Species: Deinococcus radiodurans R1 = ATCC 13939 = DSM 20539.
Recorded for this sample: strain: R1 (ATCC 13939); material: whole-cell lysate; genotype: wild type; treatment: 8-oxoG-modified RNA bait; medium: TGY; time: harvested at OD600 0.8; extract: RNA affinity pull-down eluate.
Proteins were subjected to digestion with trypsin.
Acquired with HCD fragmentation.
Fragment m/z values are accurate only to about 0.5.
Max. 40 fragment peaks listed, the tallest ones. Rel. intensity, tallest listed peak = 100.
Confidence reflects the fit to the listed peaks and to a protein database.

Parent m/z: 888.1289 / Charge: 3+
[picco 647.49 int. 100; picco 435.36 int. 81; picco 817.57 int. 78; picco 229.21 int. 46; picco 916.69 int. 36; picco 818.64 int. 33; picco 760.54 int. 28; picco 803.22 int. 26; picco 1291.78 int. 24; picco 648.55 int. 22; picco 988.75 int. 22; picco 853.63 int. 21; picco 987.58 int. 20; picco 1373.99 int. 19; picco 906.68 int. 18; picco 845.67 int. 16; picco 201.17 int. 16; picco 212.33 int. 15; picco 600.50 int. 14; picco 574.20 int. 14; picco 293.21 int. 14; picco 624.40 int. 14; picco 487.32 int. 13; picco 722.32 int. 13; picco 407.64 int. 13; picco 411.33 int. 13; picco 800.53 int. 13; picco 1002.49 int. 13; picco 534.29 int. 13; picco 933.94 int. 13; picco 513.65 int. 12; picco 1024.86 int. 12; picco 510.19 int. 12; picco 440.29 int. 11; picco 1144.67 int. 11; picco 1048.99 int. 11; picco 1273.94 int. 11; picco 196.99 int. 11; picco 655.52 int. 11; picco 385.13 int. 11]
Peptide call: EVEEVLTSHPAVLEAAAVGLPDPYR
Posterior probability: 98%
Lower-ranked matches: n/a
Chemical formula: C119H188N30O39; Calculated mass: 2661.3650 Da; Matched intensity: 61%; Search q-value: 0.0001; From protein: Long-chain fatty acid--CoA ligase (DR_1692, Q9RTR4); Protein's organism: Deinococcus radiodurans; Measured neutral mass: 2661.365 Da
Ion assignments: 435.36 y(3), 647.49 y(5), 760.54 y(6), 817.57 y(7), 916.69 y(8), 987.58 y(9), 655.52 y(19)+++, 229.21 b(2), 487.32 b(4), 800.53 b(7), 1291.78 b(12), 803.22 b(15)++, 201.17 a(2), 648.55 y(5) M+1, 818.64 y(7) M+1